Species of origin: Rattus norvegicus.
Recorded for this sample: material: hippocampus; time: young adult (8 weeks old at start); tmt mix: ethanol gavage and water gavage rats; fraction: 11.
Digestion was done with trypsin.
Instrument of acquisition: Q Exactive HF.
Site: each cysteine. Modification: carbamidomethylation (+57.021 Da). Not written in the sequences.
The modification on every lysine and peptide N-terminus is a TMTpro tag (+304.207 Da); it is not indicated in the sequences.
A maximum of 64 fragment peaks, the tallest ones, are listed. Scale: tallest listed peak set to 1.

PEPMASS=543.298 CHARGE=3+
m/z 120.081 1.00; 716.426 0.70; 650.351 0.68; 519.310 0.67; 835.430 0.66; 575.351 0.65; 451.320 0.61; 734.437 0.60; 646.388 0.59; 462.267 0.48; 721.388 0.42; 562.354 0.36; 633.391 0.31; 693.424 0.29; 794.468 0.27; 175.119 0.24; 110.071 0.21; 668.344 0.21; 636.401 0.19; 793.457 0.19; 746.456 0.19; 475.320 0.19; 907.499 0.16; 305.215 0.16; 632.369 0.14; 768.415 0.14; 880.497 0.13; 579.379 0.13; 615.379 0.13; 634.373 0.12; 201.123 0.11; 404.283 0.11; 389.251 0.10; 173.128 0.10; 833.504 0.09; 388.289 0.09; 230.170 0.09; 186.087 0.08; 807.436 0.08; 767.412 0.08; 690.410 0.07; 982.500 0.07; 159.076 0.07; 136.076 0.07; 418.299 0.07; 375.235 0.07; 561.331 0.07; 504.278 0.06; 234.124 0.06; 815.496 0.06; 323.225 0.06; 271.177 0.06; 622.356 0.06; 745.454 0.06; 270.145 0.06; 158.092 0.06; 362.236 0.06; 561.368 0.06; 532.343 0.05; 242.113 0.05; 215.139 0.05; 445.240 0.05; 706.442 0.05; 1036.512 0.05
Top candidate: VDMANFAISSIR
Estimated confidence: high, 99%
Not ruled out: none close
Modified residues: only the fixed ones | Theoretical neutral mass: 1626.8724 Da | Cleavages seen: 10 of 11 | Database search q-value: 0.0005 | Taxon: Rattus norvegicus | Measured neutral mass: 1626.872 Da
Marked peaks: 120.081 [F immonium], 650.351 [b3+], 519.310 [b2+], 835.430 [b5+], 575.351 [y5+], 646.388 [y6+], 462.267 [y4+], 721.388 [b4+], 175.119 [y1+], 793.457 [y7+], 907.499 [y8+], 305.215 [cleaved tag], 201.123 [int(IS)], 404.283 [b1+], 173.128 [int(IS-CO)], 186.087 [int(AN)], 807.436 [a5+], 982.500 [b6+], 375.235 [y3+], 271.177 [y2-NH3+], 622.356 [a3+], 158.092 [y1-NH3+], 445.240 [y4-NH3+], 1036.512 [b7-NH3+]